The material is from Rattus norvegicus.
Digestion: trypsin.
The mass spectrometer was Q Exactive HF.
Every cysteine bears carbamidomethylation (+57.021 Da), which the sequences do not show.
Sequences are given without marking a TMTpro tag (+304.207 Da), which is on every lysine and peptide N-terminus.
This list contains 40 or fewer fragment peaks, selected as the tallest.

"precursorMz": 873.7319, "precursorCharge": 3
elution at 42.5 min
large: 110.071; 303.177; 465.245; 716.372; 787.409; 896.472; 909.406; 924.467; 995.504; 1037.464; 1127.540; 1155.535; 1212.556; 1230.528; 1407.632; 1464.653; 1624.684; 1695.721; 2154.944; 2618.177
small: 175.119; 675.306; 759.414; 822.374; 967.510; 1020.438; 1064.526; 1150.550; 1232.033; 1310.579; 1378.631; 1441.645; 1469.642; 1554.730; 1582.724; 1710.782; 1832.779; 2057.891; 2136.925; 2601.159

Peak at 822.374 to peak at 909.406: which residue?
The two peaks differ by 87.032; this matches serine (S), residue mass 87.032.

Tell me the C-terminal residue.
It is arginine (R).

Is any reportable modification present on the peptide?
None to report.

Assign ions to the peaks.
175.119 y1, 303.177 y2, 675.306 y5, 822.374 y6, 909.406 y7, 1037.464 y8, 1150.550 y9, 1310.579 y10, 1407.632 y11, 1464.653 y12, 1624.684 y13, 1695.721 y14, 1832.779 y15, 2057.891 y18, 2154.944 y19, 465.245 b1, 716.372 b4, 787.409 b5, 924.467 b6, 995.504 b7, 1155.535 b8, 1212.556 b9, 1469.642 b11, 1582.724 b12, 1710.782 b13, 1020.438 y8-NH3, 2136.925 y19-H2O, 759.414 a5, 896.472 a6, 967.510 a7, 1127.540 a8, 1441.645 a11, 1554.730 a12, 110.071 imm(H)

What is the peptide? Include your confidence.
CPPGAHACGPCLQSFQEDQR
Certainty: 0.99